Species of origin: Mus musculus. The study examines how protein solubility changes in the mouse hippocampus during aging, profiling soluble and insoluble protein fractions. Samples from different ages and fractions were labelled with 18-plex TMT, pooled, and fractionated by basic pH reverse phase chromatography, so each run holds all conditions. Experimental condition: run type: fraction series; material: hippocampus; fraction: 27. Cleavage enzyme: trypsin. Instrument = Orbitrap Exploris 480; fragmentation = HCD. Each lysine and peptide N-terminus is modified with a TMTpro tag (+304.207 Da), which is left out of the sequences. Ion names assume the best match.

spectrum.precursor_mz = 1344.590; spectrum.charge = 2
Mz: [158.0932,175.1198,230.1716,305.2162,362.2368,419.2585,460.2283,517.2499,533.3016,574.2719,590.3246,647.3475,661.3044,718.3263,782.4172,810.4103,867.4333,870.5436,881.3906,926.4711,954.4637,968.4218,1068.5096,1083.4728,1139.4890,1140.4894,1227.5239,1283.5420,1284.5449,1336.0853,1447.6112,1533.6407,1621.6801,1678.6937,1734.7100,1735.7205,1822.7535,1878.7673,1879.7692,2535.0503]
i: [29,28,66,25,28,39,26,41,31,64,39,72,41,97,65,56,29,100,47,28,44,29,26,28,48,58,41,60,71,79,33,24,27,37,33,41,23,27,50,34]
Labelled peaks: [(175.12, "y1+"), (460.23, "y6+"), (517.25, "y7+"), (574.27, "y8+"), (661.30, "y9+"), (718.33, "y10+"), (881.39, "y11+"), (968.42, "y12+"), (1139.49, "y15+"), (1283.54, "y17+"), (1533.64, "y19+"), (1734.71, "y22+"), (1878.77, "y24+"), (362.24, "b1+"), (419.26, "b2+"), (533.30, "b4+"), (590.32, "b5+"), (647.35, "b6+"), (810.41, "b7+"), (867.43, "b8+"), (954.46, "b9+"), (1068.51, "b11+"), (158.09, "y1-NH3+"), (782.42, "a7+"), (926.47, "a9+"), (1336.09, "precursor-NH3++"), (305.22, "cleaved tag"), (1140.49, "y15+ M+1"), (1284.54, "y17+ M+1"), (1735.72, "y22+ M+1"), (1879.77, "y24+ M+1")]
Possible identities: {"GGGGGGYGSGGSSYGSGGGSYGSGGGGGGGR": 0.99}
Theoretical neutral mass: 2687.1517 Da
Precursor neutral mass: 2687.165 Da
Order not fixed by the main ion series: S13-Y14, G15-S16